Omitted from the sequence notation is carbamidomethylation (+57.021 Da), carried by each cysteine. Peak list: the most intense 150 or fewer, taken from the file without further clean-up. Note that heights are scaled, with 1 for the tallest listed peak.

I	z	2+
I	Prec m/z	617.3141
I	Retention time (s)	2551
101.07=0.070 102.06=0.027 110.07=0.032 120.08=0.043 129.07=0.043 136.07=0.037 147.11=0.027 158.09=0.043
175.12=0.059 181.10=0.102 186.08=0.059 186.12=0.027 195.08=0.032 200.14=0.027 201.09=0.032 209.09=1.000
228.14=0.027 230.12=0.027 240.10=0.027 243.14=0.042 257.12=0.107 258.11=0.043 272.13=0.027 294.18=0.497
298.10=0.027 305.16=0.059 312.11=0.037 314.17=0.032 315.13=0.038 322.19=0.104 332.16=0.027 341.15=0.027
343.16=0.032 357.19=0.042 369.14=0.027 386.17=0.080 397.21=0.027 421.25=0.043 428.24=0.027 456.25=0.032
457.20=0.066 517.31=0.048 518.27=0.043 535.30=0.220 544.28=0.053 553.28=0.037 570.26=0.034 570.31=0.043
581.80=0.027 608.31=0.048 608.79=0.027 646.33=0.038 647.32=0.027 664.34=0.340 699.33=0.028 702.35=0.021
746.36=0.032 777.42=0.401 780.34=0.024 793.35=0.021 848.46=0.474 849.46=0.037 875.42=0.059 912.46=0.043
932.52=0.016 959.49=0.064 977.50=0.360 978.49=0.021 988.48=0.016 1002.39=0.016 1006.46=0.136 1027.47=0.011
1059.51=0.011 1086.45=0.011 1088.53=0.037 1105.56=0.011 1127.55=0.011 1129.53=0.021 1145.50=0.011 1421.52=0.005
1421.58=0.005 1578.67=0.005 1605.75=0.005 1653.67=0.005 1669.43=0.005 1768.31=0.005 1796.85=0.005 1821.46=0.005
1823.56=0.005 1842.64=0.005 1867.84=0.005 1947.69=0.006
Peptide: AGQEALENVFR
Reliability: secure
Calculated mass: 1232.6149 Da
Share of listed intensity explained: 54%
Bonds covered: 10 of 10
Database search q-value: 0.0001
Fragment assignments: 101.07 a2+; 102.06 E immonium; 120.08 F immonium; 129.07 b2+; 158.09 y1-NH3+; 175.12 y1+; 201.09 int(EA); 240.10 b3-NH3+; 257.12 b3+; 305.16 y2-NH3+; 314.17 int(EAL); 315.13 int(GQE); 322.19 y2+; 343.16 int(ENV); 369.14 b4-NH3+; 386.17 b4+; 421.25 y3+; 456.25 int(LENV); 457.20 b5+; 518.27 y4-NH3+; 535.30 y4+; 544.28 y9-H2O++; 553.28 y9++; 581.80 y10++; 608.31 parent-H2O++; 608.79 parent-NH3++; 646.33 y5-H2O+; 647.32 y5-NH3+; 664.34 y5+; 699.33 b7+; 777.42 y6+; 848.46 y7+; 849.46 y7+ 13C; 912.46 b9+; 959.49 y8-H2O+; 977.50 y8+; 1059.51 b10+; 1088.53 y9-NH3+; 1105.56 y9+

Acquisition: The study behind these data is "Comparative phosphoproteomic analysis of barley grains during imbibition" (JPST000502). Sample conditions: organism: Hordeum vulgare; strain: Golden Promise; material: embryo; extract: phosphopeptide enrichment (HAMMOC, titania). Cleavage enzyme: trypsin. Acquisition instrument: TripleTOF 5600.